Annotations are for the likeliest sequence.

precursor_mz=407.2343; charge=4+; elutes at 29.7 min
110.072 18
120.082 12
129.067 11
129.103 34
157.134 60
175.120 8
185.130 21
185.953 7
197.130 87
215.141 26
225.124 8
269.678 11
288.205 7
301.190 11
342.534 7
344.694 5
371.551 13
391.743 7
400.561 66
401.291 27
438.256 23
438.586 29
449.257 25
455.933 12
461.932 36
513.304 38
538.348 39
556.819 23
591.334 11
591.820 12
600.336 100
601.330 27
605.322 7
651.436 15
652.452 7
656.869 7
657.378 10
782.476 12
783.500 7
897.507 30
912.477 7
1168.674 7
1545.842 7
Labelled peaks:
175.120  y1 +R
288.205  y2 +L
401.291  y3 +L
538.348  y4 +H
269.678  y4++
651.436  y5 +L
782.476  y6 +M
391.743  y6++
897.507  y7 +D
449.257  y7++
513.304  y8++ +K
342.534  y8+++
556.819  y9++ +S
371.551  y9+++
600.336  y10++ +S
400.561  y10+++
656.869  y11++ +L
438.256  y11+++
461.932  y12+++ +A
601.330  b6
591.334  y10-H2O++
591.820  y10-NH3++
225.124  b2-H2O
215.141  a2
157.134  LA-CO internal
185.130  LA internal
110.072  immonium H
438.586  y11+++ isotope
Sequence: ELALSSKDMLHLLR (prob. 0.99)
Modifications: none | Elemental formula: C71H124N20O21S | Calculated monoisotopic mass: 1624.8971 Da | Precursor mass error: +6.8 ppm | Bond coverage: 12 of 13 | Precursor neutral mass: 1624.908 Da

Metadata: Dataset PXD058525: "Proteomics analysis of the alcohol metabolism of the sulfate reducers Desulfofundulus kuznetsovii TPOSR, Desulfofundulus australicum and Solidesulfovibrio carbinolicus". Sample conditions: material: cells; genotype: wild type; treatment: electron donor: ethanol; dose: 20 mM; medium: sulfate basal medium with cobalt and vitamin B12; time: mid-exponential phase. Digestion protease: trypsin. Fragmentation: HCD; instrument: Orbitrap Exploris 480.